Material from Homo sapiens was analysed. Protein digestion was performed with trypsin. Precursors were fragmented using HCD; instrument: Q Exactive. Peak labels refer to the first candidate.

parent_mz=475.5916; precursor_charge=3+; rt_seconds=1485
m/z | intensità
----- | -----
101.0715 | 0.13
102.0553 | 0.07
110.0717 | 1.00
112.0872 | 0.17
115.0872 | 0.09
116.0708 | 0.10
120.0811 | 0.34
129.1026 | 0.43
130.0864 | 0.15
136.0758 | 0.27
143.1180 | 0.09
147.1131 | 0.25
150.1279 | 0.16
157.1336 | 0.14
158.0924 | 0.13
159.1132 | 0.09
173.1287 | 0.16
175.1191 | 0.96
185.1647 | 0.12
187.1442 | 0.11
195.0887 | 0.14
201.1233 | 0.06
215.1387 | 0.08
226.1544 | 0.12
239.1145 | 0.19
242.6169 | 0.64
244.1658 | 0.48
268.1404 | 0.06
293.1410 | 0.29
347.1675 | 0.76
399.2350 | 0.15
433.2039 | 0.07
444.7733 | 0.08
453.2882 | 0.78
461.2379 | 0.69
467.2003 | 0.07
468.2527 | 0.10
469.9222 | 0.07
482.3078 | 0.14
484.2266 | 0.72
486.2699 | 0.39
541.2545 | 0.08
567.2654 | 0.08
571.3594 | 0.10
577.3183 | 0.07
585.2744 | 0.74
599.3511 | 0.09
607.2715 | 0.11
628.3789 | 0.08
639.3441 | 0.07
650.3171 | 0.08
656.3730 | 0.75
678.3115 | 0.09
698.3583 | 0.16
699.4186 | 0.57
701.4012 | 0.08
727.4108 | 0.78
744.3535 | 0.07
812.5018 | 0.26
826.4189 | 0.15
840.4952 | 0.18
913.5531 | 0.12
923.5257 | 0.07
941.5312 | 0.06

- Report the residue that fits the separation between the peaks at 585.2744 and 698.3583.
  It works out to 113.0839, which fits leucine or isoleucine (L/I) (residue mass 113.0841).

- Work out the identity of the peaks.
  [(175.1191, "y1"), (347.1675, "y3"), (484.2266, "y4"), (242.6169, "y4^2"), (585.2744, "y5"), (293.1410, "y5^2"), (698.3583, "y6"), (826.4189, "y8"), (399.2350, "b3"), (486.2699, "b4"), (599.3511, "b5"), (656.3730, "b6"), (727.4108, "b7"), (840.4952, "b8"), (158.0924, "y1-NH3"), (467.2003, "y4-NH3"), (567.2654, "y5-H2O"), (468.2527, "b4-H2O"), (639.3441, "b6-NH3"), (923.5257, "b9-H2O"), (571.3594, "a5"), (628.3789, "a6"), (699.4186, "a7"), (812.5018, "a8"), (173.1287, "int(SL-CO)"), (187.1442, "int(LT-CO)"), (195.0887, "int(HG)"), (201.1233, "int(SL)"), (215.1387, "int(LT)"), (239.1145, "int(TH)"), (102.0553, "immonium E"), (110.0717, "immonium H"), (112.0872, "immonium R-NH3")]

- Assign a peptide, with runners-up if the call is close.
  1. RLESLGALTHGDR 99%

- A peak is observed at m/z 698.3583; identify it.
  You are looking at y6 at m/z 698.3583, which corresponds to the last 6 residues (LTHGDR), charge 1+.

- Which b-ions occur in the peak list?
  b3, b4, b5, b6, b7 and b8.